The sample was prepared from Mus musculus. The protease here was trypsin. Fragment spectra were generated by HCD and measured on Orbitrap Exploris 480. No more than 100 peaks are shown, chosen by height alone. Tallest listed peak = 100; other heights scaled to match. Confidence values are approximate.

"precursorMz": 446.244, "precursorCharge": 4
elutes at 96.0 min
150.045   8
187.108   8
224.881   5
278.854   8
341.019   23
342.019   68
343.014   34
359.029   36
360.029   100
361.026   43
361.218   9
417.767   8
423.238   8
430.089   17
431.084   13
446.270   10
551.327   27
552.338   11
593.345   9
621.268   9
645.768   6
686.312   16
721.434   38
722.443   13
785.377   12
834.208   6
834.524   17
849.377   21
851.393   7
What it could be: {"YGREDLDVLGLTFRK": "90%"}
Mods: none
Chemical formula: C80H128N22O24
Calculated monoisotopic mass: 1780.9472 Da
Bonds covered: 5 of 14
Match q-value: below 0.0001
Source protein: Beta-arrestin-1 (Arrb1, Q8BWG8)
Organism: Mus musculus
Residues the ladder does not order: Y1-D5, L6-D7, G10-L11, T12-K15
Peak identities: 551.327 is y4 | 721.434 is y6 | 361.218 is y6^2 | 834.524 is y7 | 417.767 is y7^2 | 621.268 is b5 | 849.377 is b7 | 722.443 is y6 13C